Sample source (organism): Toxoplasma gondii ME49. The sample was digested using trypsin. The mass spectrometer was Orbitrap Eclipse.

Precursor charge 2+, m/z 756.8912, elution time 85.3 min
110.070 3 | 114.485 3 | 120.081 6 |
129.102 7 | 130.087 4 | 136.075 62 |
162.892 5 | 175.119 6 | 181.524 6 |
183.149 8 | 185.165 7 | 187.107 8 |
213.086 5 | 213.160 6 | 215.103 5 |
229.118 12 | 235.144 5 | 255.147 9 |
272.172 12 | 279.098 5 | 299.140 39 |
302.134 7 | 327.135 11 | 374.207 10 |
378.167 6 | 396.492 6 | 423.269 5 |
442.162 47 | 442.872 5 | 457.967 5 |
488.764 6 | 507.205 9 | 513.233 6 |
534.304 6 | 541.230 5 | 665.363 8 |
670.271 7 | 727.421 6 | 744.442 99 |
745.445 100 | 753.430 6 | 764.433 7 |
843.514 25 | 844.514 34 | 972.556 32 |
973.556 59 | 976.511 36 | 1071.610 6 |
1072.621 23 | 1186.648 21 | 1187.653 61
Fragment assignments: y1 +R (175.119), y2 +P (272.172), y4 +YV (534.304), y6 +PI (744.442), y7 +V (843.514), y8 +E (972.556), y10 +DV (1186.648), b2 +YY (327.135), b3 +D (442.162), b4 +V (541.230), b5 +E (670.271), y2-NH3 (255.147), y6-NH3 (727.421), a2 (299.140), a4 (513.233), internal-DV-CO (187.107), internal-DV (215.103), internal-VE (229.118), internal-YD (279.098), internal-PIY (374.207), internal-YDV (378.167), imm(Y) (136.075)
Suggested sequence: YYDVEVPIYVPR (prob. 0.99)
Modified residues: none
Elemental formula: C73H105N15O20
Calculated mass: 1511.7660 Da
Share of listed intensity explained: 49%
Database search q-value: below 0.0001
Protein: Alveolin domain containing intermediate filament IMC12 (IMC12, A0A125YQN0)
Location: 115-126
Protein's organism: Toxoplasma gondii
Probable co-eluting peptide: LVNNIAQVVNNDPDVNQYLK, charge 3, m/z 757.39; its peaks: b2 (213.160), y5 (665.363), b7 (753.430), y6 (764.433), y8 (976.511)